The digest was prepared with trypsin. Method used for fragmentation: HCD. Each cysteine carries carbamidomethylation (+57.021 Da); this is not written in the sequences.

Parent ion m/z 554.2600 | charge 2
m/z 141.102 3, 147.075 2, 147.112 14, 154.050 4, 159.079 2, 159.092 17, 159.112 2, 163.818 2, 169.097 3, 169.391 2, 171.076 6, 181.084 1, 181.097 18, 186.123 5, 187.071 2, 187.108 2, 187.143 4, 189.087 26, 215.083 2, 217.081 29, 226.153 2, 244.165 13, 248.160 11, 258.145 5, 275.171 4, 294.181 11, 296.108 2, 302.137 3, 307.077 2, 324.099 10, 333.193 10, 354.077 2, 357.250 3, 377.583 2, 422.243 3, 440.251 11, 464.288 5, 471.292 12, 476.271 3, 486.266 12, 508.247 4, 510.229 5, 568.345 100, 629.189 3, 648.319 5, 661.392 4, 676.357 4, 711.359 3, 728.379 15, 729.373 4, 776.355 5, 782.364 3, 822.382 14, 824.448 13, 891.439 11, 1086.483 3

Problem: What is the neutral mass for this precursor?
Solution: Subtract 1.00728 from the m/z and multiply the result by 2: 1106.505 Da.

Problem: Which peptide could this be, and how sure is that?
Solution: SEYCPPVQK
Match probability: 0.99
Close rivals: n/a

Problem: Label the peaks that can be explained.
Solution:
m/z 147.112: y1
m/z 189.087: a2
m/z 217.081: b2
m/z 258.145: y2-17
m/z 275.171: y2
m/z 294.181: internal PPV
m/z 296.108: internal YC-28
m/z 324.099: internal YC
m/z 422.243: internal PPVQ
m/z 471.292: y4
m/z 568.345: y5
m/z 728.379: y6
m/z 891.439: y7

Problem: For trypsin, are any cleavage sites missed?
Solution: None present.

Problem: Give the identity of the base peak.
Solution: What appears at m/z 568.345 is y5, namely the last 5 residues (PPVQK), charge 1+.